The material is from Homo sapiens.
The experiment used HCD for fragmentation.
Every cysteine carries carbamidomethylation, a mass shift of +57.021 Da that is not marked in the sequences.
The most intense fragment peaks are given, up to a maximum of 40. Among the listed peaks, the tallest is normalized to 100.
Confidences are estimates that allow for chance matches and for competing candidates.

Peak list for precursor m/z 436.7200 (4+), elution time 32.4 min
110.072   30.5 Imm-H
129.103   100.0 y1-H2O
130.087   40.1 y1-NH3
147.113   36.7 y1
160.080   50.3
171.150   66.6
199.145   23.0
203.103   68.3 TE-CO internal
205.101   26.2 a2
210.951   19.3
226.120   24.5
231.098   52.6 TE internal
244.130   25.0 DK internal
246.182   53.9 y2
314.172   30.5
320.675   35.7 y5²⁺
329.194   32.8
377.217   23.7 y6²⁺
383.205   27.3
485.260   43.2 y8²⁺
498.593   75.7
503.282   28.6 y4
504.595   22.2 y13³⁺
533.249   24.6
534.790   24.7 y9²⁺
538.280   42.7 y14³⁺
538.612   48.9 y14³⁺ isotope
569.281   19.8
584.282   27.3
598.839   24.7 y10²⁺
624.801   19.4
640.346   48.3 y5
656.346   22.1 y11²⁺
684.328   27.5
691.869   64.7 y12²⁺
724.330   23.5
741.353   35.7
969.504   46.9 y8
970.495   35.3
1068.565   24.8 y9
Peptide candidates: {"MTEADKVSELHQEVK": "99%"}
Elemental formula: C73H122N20O27S
Monoisotopic mass: 1742.8509 Da
Share of listed intensity explained: 62%
Cleavages seen: 12 of 14
Source protein: Protein kinase C and casein kinase substrate in neurons protein 1 (PACSIN1, Q9BY11)